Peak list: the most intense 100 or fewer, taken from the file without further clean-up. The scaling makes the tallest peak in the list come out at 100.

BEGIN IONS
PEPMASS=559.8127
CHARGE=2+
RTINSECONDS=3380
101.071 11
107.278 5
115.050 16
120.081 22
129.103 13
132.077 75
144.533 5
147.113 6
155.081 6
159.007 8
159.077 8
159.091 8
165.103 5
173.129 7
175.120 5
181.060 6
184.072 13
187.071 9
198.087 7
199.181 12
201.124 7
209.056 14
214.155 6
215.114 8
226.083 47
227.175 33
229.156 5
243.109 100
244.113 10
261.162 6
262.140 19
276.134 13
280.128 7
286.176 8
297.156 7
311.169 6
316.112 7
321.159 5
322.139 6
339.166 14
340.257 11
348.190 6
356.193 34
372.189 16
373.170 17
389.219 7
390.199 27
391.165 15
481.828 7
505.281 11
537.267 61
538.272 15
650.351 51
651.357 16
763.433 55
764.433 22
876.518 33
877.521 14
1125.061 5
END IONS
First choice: NQLIIFQDK - 99%
Mods: none | Chemical formula: C51H83N13O15 | Monoisotopic mass: 1117.6132 Da | Precursor error: -2.1 ppm | Bonds covered: 7 of 8 | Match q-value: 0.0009 | Species: Plasmodium falciparum | Order not fixed by the main ion series: N1-Q2
Peak annotations: y1 at 147.113, y2 at 262.140, y3 at 390.199, y4 at 537.267, y5 at 650.351, y6 at 763.433, y7 at 876.518, b2 at 243.109, b3 at 356.193, y1-18 at 129.103, y3-18 at 372.189, y3-17 at 373.170, b2-17 at 226.083, b3-17 at 339.166, a2 at 215.114, int(LI-28) at 199.181, int(LI) at 227.175, int(IF) at 261.162, int(FQ) at 276.134, int(LII) at 340.257, int(IFQ) at 389.219, int(FQD) at 391.165, Imm-Q at 101.071, Imm-F at 120.081, b2 13C at 244.113, y4 13C at 538.272, y5 13C at 651.357, y6 13C at 764.433, y7 13C at 877.521

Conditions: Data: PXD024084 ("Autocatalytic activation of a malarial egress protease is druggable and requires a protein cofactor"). The sample analysed here came from Plasmodium falciparum 3D7. The peptides result from digestion with trypsin. Fragmentation by HCD; spectra measured on Orbitrap Fusion Lumos.